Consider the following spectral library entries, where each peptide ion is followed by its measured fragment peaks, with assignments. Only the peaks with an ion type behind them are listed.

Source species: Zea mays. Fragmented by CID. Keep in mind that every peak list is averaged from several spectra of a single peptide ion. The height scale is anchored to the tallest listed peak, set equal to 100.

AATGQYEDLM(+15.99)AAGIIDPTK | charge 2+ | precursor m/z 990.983
345.205	44	y3
429.201	100	b5
564.272	19	a6
575.242	20	b6-NH3
592.261	69	b6
686.396	20	y6
721.302	91	b7
743.422	83	y7
814.454	41	y8
818.314	18	b8-H2O
860.393	34	y16-H2O^2
869.404	72	y16^2
885.487	49	y9
911.422	26	y17-NH3^2
919.930	75	y17^2
949.406	43	b9
958.958	61	parent-CH4SO^2
982.458	60	parent-NH3^2
1408.614	20	b14
Certainty: near certain, 99%

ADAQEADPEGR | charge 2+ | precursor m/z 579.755
200.099	2	internal-AQ
232.136	4	y2
240.092	2	b3-H2O
258.103	7	b3
315.122	3	internal-DAQ
316.105	1	internal-EAD
358.164	3	a4
361.175	2	y3
368.149	4	b4-H2O
369.136	4	b4-NH3
386.159	11	b4
400.177	2	internal-AQEA
441.200	4	y4-NH3
442.191	10	y8-H2O^2
451.196	6	y8^2
458.228	79	y4
478.202	7	y9-NH3^2
486.715	6	y9^2
497.189	4	b5-H2O
498.177	8	b5-NH3
535.714	3	y10-NH3^2
544.228	2	y10^2
544.729	2	y10^2 isotope
558.244	1	a6
569.212	3	b6-NH3
570.737	2	parent-H2O^2
571.233	3	parent-NH3^2
573.252	41	y5
586.236	8	b6
644.289	77	y6
683.254	3	b7-H2O
684.239	2	b7-NH3
701.261	8	b7
755.322	10	y7-H2O
773.329	100	y7
883.378	1	y8-H2O
884.361	18	y8-NH3
901.387	24	y8
955.397	3	y9-NH3
972.423	14	y9
1087.452	3	y10
Certainty: near certain, 99%

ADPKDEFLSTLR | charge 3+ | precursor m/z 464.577
271.176	13	y2-NH3
288.206	10	y2
389.249	23	y3
470.225	17	internal-PKDE
476.281	100	y4
589.358	45	y5
603.320	60	y10^2
617.288	33	internal-PKDEF
656.284	23	b6
730.371	9	internal-PKDEFL
803.355	38	b7
980.496	30	y8
1108.594	6	y9
Certainty: near certain, 99%